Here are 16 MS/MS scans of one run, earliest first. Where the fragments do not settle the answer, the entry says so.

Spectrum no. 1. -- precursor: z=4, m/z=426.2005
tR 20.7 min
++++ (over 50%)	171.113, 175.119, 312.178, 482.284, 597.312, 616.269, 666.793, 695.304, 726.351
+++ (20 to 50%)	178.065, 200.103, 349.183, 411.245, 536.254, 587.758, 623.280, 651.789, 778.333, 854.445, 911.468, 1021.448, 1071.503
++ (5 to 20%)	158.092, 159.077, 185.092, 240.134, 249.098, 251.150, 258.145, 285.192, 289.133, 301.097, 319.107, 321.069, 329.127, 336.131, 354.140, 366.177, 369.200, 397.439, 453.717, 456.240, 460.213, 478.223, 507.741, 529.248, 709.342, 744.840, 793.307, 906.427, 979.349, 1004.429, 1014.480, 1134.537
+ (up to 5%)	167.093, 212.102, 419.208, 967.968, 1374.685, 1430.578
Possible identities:
1. AAGLSAC[+57.0215]C[+57.0215]K[+57.0215]EDAVHR (confidence 0.75)
2. something else (confidence 0.25)
Ions assigned: 158.09 y1-17 | 159.08 internal SA | 171.11 internal GL | 175.12 y1 | 200.10 b3 | 240.13 internal GLS-18 | 258.15 internal GLS | 301.10 internal SAC[+57.0215]-18 | 312.18 y2 | 319.11 internal SAC[+57.0215] | 321.07 internal C[+57.0215]C[+57.0215] | 411.25 y3 | 456.24 y7^2 | 482.28 y4 | 536.25 y8^2 | 597.31 y5 | 616.27 y9^2 | 651.79 y10^2 | 695.30 y11^2 | 726.35 y6 | 911.47 y7 | 1071.50 y8

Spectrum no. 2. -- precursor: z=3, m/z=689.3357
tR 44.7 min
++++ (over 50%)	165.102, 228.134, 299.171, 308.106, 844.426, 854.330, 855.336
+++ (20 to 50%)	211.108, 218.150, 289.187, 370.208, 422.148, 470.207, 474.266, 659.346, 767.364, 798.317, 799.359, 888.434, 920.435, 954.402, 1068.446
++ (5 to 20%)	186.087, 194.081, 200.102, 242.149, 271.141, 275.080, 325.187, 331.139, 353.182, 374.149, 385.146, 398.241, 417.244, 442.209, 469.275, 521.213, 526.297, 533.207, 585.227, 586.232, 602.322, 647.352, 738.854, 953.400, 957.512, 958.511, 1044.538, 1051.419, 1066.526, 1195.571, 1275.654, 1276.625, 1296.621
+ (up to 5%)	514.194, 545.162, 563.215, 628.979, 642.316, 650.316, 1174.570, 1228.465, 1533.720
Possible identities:
1. VQAAVGPM[+15.9949]TESLGQGQGQAAK with a sodium ion in place of a proton (+21.982 Da) (unlocalised) (confidence 0.85)
2. something else (confidence 0.15)
Ions assigned: 211.11 b2-17 | 218.15 y2 | 228.13 b2 | 242.15 internal AAV | 271.14 internal QAA | 289.19 y3 | 299.17 b3 | 325.19 internal AVGP | 353.18 b4-17 | 370.21 b4 | 417.24 y4 | 469.28 b5 | 474.27 y5 | 526.30 b6 | 602.32 y6 | 642.32 y7-17 | 659.35 y7 | 767.36 y16-64^2 | 799.36 y16^2 | 844.43 y9 | 957.51 y10 | 958.51 y10 13C | 1044.54 y11 | 1195.57 y12 | 1296.62 y13 | 1533.72 y16-64

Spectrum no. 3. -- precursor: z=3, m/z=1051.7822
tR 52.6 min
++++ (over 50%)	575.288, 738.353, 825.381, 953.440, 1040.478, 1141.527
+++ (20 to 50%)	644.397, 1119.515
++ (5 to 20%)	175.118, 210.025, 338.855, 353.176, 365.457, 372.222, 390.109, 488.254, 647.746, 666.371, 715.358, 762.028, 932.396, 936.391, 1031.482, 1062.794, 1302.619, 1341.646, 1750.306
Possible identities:
1. SGKVEDVC[+57.0215]GVC[+57.0215]GGDGSSC[+57.0215]SLTSQSYSGGQAR with an M+1 precursor (confidence 0.90)
Ions assigned: 175.12 y1 | 372.22 b4 | 390.11 internal C[+57.0215]GGD | 488.25 y5 | 575.29 y6 | 715.36 b7 | 738.35 y7 | 825.38 y8 | 932.40 b9 | 953.44 y9 | 1031.48 b10 | 1040.48 y10 | 1141.53 y11 | 1341.65 y13

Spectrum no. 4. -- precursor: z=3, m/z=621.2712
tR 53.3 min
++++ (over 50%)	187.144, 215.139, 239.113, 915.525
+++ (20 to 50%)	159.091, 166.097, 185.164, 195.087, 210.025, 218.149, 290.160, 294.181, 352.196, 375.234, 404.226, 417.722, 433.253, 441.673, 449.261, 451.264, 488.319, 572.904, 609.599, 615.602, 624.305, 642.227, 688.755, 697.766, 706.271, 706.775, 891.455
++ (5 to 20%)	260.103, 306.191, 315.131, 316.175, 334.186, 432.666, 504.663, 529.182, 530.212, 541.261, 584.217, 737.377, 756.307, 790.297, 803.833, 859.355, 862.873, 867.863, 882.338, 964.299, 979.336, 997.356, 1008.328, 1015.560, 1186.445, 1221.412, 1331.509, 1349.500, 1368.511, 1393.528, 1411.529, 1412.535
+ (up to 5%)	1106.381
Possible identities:
1. HTIVPESTDGNGPDWAK plus a calcium ion in place of two protons (+37.947 Da), site not determined (confidence 0.90)
Ions assigned: 159.09 immonium W | 218.15 y2 | 239.11 b2 | 334.19 b3-18 | 352.20 b3 | 404.23 y3 | 432.67 y8-18^2 | 433.25 b4-18 | 441.67 y8^2 | 451.26 b4 | 584.22 y11-18^2 | 615.60 p-17^3 | 697.77 y13-17^2 | 706.27 y13^2 | 706.78 y13^2 13C | 803.83 y15-17^2 | 862.87 y16^2 | 882.34 y8 | 997.36 y9 | 1393.53 y13-18 | 1411.53 y13

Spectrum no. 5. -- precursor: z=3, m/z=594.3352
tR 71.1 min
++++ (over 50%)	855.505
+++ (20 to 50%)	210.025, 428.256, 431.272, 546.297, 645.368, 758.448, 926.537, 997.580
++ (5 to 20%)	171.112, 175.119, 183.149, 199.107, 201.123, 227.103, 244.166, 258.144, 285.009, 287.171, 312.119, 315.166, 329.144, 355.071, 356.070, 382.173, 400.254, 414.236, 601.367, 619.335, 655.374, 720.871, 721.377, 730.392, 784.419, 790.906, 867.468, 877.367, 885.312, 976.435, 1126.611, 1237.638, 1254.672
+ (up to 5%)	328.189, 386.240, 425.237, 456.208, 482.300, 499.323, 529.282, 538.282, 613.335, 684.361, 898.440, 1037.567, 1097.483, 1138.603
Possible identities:
1. IGSGLVQEAAPLVDK[+57.0215]AR (confidence 0.70)
2. something else (confidence 0.30)
Ions assigned: 171.11 b2 | 175.12 y1 | 258.14 b3 | 287.17 a4 | 315.17 b4 | 329.14 internal QEA | 400.25 a5 | 425.24 internal PLVD | 428.26 b5 | 431.27 y3 | 546.30 y4 | 619.34 y11-17^2 | 645.37 y5 | 655.37 b7 | 758.45 y6 | 784.42 b8 | 855.51 y7 | 926.54 y8 | 997.58 y9 | 1126.61 y10 | 1237.64 y11-17 | 1254.67 y11

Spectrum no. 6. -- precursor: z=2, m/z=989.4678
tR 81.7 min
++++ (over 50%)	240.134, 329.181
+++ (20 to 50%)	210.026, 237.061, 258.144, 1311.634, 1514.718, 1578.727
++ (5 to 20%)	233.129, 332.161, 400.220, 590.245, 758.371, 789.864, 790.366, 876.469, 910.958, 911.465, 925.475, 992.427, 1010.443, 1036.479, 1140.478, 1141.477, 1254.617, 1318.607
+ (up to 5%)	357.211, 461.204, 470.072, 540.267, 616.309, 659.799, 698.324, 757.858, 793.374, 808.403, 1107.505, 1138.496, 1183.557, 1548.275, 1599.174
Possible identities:
1. [+43.0058]-TLAAPYAEEYKEQM[+15.9949]FK (confidence 0.40)
2. something else (confidence 0.60)
Ions assigned: 240.13 b2-18 | 258.14 b2 | 329.18 b3 | 332.16 internal APY | 400.22 b4 | 461.20 internal PYAE | 590.25 internal PYAEE | 659.80 y10^2 | 698.32 y5 | 789.86 y12^2 | 790.37 y12^2 13C | 808.40 y6-18 | 925.48 y7-64 | 1318.61 y10 | 1514.72 y12-64 | 1578.73 y12

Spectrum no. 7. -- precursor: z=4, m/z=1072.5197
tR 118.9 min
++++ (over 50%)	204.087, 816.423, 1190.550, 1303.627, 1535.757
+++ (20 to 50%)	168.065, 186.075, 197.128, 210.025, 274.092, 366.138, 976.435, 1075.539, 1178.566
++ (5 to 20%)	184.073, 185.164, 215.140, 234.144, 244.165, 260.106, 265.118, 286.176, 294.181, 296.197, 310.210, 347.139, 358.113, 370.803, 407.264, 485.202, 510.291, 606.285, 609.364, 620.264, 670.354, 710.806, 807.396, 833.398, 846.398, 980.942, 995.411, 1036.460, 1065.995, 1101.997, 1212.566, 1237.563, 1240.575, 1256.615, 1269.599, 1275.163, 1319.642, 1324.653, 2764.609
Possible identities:
1. YEGGHDVEVDHSLC[+57.0215]SGLFKPPVLVSC[+57.0215]VIDVC[+57.0215]PIGWESK with an M+2 precursor (confidence 0.60)
2. something else (confidence 0.40)
Ions assigned: 234.14 y2 | 265.12 a2 | 294.18 internal PPV | 310.21 internal PVL | 347.14 internal VSC[+57.0215] | 407.26 internal PPVL | 606.29 y5 | 710.81 b13-18^2 | 816.42 y7 | 846.40 b23^3 | 1066.00 b19^2 | 1075.54 y9 | 1190.55 y10 | 1212.57 b22^2 | 1303.63 y11

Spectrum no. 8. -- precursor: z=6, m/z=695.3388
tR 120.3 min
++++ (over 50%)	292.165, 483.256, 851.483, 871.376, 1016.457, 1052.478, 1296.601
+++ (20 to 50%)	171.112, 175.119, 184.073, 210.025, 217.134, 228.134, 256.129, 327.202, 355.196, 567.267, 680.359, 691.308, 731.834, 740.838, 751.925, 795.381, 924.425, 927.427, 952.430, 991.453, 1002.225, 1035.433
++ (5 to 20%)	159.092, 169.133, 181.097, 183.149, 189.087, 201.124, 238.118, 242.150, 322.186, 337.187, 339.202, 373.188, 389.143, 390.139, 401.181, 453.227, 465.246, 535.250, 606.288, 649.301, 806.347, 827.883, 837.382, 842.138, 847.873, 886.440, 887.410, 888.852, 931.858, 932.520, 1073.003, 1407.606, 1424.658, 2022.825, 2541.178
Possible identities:
1. YKPPPNEAFTDSSHTVMEIQLPTGVQPFQEDLNMFR with an M+3 precursor (confidence 0.85)
2. something else (confidence 0.15)
Ions assigned: 175.12 y1 | 238.12 internal PTG-18 | 256.13 internal PTG | 292.17 b2 | 322.19 y2 | 339.20 internal QLP | 355.20 internal PTGV | 373.19 internal QPF | 453.23 y3 | 483.26 internal PTGVQ | 535.25 internal PPPNE | 567.27 y4 | 606.29 internal PPPNEA | 680.36 y5 | 795.38 y6 | 827.88 b15-18^2 | 924.43 y7 | 1016.46 b18^2 | 1052.48 y8 | 1073.00 b19^2 | 1296.60 y10 | 1424.66 y11

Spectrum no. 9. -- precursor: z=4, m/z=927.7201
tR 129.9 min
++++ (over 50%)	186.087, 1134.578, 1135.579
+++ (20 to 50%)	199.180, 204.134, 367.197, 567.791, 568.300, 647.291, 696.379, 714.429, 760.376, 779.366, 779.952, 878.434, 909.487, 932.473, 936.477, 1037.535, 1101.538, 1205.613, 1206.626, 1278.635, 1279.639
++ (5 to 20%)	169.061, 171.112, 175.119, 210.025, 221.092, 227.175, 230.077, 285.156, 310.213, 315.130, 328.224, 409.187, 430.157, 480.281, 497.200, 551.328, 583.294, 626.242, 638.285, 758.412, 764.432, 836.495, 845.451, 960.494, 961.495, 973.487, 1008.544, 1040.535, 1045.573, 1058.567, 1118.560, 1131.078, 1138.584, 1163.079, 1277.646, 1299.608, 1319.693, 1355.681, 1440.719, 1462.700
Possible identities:
1. ANVDNEALGLTGNIILTHADLTMDIQNVITHSM[+15.9949]R with an M+1 precursor (confidence 0.85)
2. something else (confidence 0.15)
Ions assigned: 169.06 b2-17 | 175.12 y1 | 186.09 b2 | 285.16 b3 | 409.19 y3 | 497.20 b5-17 | 583.29 y5-64 | 626.24 b6-17 | 647.29 y5 | 696.38 y6-64 | 760.38 y6 | 909.49 y8-64 | 973.49 y8 | 1101.54 y9 | 1163.08 y20^2 | 1355.68 y24^2

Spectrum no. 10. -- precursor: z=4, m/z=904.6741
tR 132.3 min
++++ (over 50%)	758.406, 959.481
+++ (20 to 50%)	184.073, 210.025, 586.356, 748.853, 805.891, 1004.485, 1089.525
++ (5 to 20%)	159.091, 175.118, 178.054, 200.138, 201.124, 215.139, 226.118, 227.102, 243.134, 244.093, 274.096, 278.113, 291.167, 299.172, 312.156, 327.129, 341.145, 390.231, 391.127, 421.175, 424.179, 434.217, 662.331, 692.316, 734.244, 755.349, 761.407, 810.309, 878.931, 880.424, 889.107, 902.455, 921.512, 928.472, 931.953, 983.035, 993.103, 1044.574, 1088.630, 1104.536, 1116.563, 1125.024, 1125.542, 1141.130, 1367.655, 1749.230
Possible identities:
1. NEM[+15.9949]LFMEVHHVLIFFTDGAYNMGGSPENTVAK with an M+1 precursor (confidence 0.80)
2. NEM[+15.9949]LFMEVHHVLIFFTDGAYN[+0.9840]MGGSPENTVAK (confidence 0.05)
3. something else (confidence 0.15)
The extra dalton could be deamidation or an isotope peak.
Ions assigned (first sequence): 200.14 y2-18 | 201.12 y2-17 | 244.09 b2 | 327.13 b3-64 | 341.15 internal PEN | 391.13 b3 | 421.18 internal FTDG | 692.32 b11^2 | 748.85 b12^2 | 758.41 y7 | 878.93 b14^2 | 902.46 y9 | 959.48 y10

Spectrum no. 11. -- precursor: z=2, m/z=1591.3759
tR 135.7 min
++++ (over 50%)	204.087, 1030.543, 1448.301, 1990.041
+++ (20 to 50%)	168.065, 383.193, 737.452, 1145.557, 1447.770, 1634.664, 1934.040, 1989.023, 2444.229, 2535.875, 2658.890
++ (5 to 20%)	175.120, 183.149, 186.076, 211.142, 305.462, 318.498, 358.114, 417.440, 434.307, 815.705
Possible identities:
1. IGDPIKINLNLGPTPIQIHDLTYMFLSR with an M+2 precursor (confidence 0.30)
2. IGDPIKINLN[+0.9840]LGPTPIQIHDLTYMFLSR with an M+1 precursor (confidence 0.15)
3. IGDPIKIN[+0.9840]LNLGPTPIQIHDLTYMFLSR with an M+1 precursor (confidence 0.10)
4. something else (confidence 0.45)
The extra dalton could be deamidation or an isotope peak.
Ions assigned (first sequence): 175.12 y1 | 383.19 b4 | 737.45 b7 | 1030.54 y8 | 1145.56 y9 | 1989.02 y17 | 1990.04 y17 13C

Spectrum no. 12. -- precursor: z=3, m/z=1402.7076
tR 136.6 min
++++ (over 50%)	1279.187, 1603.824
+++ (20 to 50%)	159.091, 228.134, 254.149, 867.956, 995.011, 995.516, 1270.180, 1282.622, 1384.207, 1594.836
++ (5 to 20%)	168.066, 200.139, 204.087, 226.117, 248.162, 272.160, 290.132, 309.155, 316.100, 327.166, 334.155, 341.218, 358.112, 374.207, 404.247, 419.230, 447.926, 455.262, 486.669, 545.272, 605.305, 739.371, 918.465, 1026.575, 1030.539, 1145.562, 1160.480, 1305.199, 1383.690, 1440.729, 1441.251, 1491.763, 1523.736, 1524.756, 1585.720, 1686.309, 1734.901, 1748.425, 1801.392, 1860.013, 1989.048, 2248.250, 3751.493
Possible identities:
1. GTLFWSGSYPQTLC[+57.0215]SGESQFLQLQVRPGQ[+0.9840]LVFGMGVTK with an M+1 precursor (confidence 0.15)
2. GTLFWSGSYPQTLC[+57.0215]SGESQFLQLQ[+0.9840]VRPGQLVFGMGVTK with an M+1 precursor (confidence 0.15)
3. GTLFWSGSYPQTLC[+57.0215]SGESQFLQ[+0.9840]LQVRPGQLVFGMGVTK with an M+1 precursor (confidence 0.10)
4. GTLFWSGSYPQTLC[+57.0215]SGESQ[+0.9840]FLQLQVRPGQLVFGMGVTK with an M+1 precursor (confidence 0.10)
5. something else (confidence 0.50)
Ions assigned (first sequence): 159.09 immonium W | 248.16 y2 | 254.15 b3-18 | 272.16 b3 | 309.16 internal PQT-18 | 327.17 internal PQT | 341.22 internal LQV | 404.25 y4 | 419.23 b4 | 605.31 b5 | 739.37 y7 | 1384.21 y25^2 | 1440.73 y26^2 | 1594.84 y29-18^2 | 1603.82 y29^2

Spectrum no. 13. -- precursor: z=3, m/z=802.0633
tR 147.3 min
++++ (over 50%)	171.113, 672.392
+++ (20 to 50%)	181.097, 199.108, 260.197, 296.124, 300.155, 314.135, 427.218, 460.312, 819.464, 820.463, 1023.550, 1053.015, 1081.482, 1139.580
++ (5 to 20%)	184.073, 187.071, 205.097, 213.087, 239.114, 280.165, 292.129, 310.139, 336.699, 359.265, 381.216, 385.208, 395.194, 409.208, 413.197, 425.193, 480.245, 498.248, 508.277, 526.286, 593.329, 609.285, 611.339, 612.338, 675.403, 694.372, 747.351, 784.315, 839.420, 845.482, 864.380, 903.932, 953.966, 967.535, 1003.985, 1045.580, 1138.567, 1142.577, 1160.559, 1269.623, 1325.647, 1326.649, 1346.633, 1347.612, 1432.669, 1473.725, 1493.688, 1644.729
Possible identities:
1. GLEPTVEALFGENGFFPDTVLK plus an aluminium ion in place of three protons (+23.958 Da), site not determined (confidence 0.40)
2. something else (confidence 0.60)
Ions assigned: 171.11 b2 | 181.10 internal PT-18 | 199.11 internal PT | 205.10 internal FG | 213.09 internal PD | 260.20 y2 | 296.12 internal PDT-18 | 300.16 b3 | 314.14 internal PDT | 336.70 y6^2 | 359.27 y3 | 427.22 internal EPTV | 460.31 y4 | 480.25 b5-18 | 526.29 internal PDTVL | 611.34 internal PTVEAL | 672.39 y6 | 819.46 y7 | 820.46 y7 13C | 953.97 y17^2 | 1023.55 y9 | 1053.02 y19^2 | 1347.61 y12

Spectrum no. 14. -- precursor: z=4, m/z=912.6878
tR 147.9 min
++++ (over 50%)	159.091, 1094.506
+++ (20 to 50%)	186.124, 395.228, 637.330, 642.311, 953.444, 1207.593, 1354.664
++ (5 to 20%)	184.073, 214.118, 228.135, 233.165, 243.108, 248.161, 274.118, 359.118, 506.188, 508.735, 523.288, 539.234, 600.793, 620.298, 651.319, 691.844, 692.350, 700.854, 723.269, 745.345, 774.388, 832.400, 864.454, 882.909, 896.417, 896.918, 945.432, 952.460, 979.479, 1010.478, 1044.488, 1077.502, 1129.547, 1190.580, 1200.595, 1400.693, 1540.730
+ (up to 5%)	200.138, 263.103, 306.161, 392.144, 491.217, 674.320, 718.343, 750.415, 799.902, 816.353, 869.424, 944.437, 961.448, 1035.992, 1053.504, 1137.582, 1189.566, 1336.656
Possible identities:
1. NVNKEFHM[+15.9949]LATVFDENLSWFLDDNINQFTK with an M+2 precursor (confidence 0.95)
Ions assigned: 159.09 immonium W | 186.12 a2 | 200.14 internal NL-28 | 214.12 b2 | 228.14 internal NL | 243.11 internal NQ | 248.16 y2 | 263.10 internal FD | 274.12 internal SW | 359.12 internal DEN | 392.14 internal FDE | 395.23 y3 | 506.19 internal FDEN | 508.74 b8^2 | 523.29 y4 | 600.79 b10^2 | 620.30 y5-17 | 637.33 y5 | 642.31 b11-18^2 | 651.32 b11^2 | 691.84 b12-18^2 | 692.35 b12-17^2 | 700.85 b12^2 | 750.42 y6 | 774.39 b13^2 | 864.45 y7 | 869.42 b7 | 896.42 b15^2 | 896.92 b15^2 13C | 944.44 b16-18^2 | 952.46 b8-64 | 953.44 b16^2 | 979.48 y8 | 1044.49 b18-18^2 | 1053.50 b18^2 | 1094.51 y9 | 1129.55 b9 | 1190.58 y10-17 | 1200.60 b10 | 1207.59 y10 | 1336.66 y11-18 | 1354.66 y11 | 1400.69 b12 | 1540.73 y12

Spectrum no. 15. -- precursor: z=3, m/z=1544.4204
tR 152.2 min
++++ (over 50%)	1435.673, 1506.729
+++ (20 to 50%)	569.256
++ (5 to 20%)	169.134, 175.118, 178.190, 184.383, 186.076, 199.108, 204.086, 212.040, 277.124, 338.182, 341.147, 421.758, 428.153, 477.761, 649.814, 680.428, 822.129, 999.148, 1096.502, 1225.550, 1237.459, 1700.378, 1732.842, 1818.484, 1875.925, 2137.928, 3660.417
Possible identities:
1. FTPENIDPFLC[+57.0215]THVIYSLATINSFNQVAPIEWNDETLYR with an M+3 precursor (confidence 0.35)
2. FTPENIDPFLC[+57.0215]THVIYSLATINSFN[+0.9840]QVAPIEWNDETLYR with an M+2 precursor (confidence 0.10)
3. FTPENIDPFLC[+57.0215]THVIYSLATIN[+0.9840]SFNQVAPIEWNDETLYR with an M+2 precursor (confidence 0.10)
4. FTPEN[+0.9840]IDPFLC[+57.0215]THVIYSLATINSFNQVAPIEWNDETLYR with an M+2 precursor (confidence 0.10)
5. something else (confidence 0.35)
The extra dalton could be deamidation or an isotope peak.
Ions assigned (first sequence): 175.12 y1 | 199.11 internal TP | 338.18 y2 | 341.15 internal PEN | 569.26 internal PENID | 1096.50 y8 | 1225.55 y9 | 1435.67 b12 | 1506.73 y12

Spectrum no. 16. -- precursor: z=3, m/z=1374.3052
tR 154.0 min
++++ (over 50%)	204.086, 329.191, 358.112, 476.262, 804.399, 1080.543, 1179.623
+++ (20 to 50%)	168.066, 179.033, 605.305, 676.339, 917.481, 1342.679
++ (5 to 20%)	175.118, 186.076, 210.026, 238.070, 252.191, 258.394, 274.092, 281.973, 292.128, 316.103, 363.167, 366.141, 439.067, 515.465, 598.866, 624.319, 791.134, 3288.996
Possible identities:
1. YQALMDVNILEGPDFFDEDYTGNQYVYLQAEFPGR with an M+3 precursor (confidence 0.80)
2. something else (confidence 0.20)
Ions assigned: 175.12 y1 | 292.13 b2 | 329.19 y3 | 363.17 b3 | 476.26 y4 | 605.31 y5 | 676.34 y6 | 804.40 y7 | 917.48 y8 | 1080.54 y9 | 1179.62 y10 | 1342.68 y11

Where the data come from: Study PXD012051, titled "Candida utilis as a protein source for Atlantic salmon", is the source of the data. The material is from Salmo salar. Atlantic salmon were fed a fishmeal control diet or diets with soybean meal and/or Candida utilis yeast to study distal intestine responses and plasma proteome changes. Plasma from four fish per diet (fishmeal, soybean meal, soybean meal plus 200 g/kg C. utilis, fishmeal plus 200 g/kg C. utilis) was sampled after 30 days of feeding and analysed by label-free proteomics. Plasma diluted to 40 µg protein, in-solution trypsin digestion, ZipTip C18 cleanup; nanoLC on 50 cm Acclaim PepMap C18 coupled to Q Exactive, DDA top-10 HCD, label-free MS1 quantification with MaxQuant. Sample conditions: material: blood plasma. Proteolytic enzyme: trypsin. Acquired on Q Exactive.